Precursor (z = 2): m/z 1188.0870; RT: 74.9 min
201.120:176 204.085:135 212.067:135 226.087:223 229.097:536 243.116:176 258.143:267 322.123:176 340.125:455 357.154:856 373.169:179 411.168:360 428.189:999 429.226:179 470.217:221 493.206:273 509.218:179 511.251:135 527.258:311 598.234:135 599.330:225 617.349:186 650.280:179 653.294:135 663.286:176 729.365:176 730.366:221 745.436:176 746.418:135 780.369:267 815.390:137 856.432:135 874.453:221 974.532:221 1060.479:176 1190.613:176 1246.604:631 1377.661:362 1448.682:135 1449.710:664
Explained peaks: y5+ = 617.349, y7+ +EQ = 874.453, y11+ = 1246.604, y12+ +M = 1377.661, y13+ +A = 1448.682, b2+ +NN = 229.097, b3+ +Q = 357.154, b4+ +A = 428.189, b5+ +V = 527.258, y2-H2O+ = 258.143, y7-H2O+ = 856.432, b2-NH3+ = 212.067, b3-NH3+ = 340.125, b4-NH3+ = 411.168
Top candidate: NNQAVSTVIAMGTDVEQEVLEK - 90%
Theoretical neutral mass: 2374.1686 Da; Explained intensity: 52%; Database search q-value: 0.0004; Protein: VWFA domain-containing protein (LOC110501989, A0A8C7W8L1); Residues: 1017-1038; Species: Oncorhynchus mykiss; Neutral mass: 2374.159 Da; Order not fixed by the main ion series: S6-I9, G12-V15, E16-Q17, E18-K22

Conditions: The sample is from Oncorhynchus mykiss. Conditions of this sample: material: posterior intestinal mucosa; treatment: mock exposure (sterile tryptic soya broth); time: 3 days post exposure; extract: FASP tryptic digest. For digestion, trypsin was used. MS/MS acquired on TripleTOF 5600.